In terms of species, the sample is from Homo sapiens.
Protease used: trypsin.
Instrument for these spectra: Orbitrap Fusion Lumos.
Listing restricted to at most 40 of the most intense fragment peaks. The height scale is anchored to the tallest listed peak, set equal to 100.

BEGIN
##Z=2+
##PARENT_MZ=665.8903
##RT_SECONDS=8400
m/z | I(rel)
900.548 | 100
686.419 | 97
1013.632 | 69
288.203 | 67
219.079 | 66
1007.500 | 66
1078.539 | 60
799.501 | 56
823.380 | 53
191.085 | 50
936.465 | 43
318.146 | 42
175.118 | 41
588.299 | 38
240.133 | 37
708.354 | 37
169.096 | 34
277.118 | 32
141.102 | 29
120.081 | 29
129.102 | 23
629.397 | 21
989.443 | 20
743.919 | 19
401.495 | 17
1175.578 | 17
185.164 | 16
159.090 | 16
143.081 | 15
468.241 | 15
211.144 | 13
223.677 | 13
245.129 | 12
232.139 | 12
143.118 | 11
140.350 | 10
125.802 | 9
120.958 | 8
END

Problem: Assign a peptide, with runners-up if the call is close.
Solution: SMVLTLGLIDLR
Estimated confidence: 0.99

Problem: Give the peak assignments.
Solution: 175.118 -> y1 | 191.085 -> a2 | 219.079 -> b2 | 288.203 -> y2 | 318.146 -> b3 | 629.397 -> y5 | 686.419 -> y6 | 799.501 -> y7 | 900.548 -> y8 | 1013.632 -> y9

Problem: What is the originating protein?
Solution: ATP synthase mitochondrial F1 complex assembly factor 2 (ATPAF2, Q8N5M1), residues 216 to 227.

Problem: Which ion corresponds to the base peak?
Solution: For m/z 900.548, the assignment is y8: the last 8 residues (TLGLIDLR), charge 1+.

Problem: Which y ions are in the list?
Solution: y1, y2, y5, y6, y7, y8 and y9.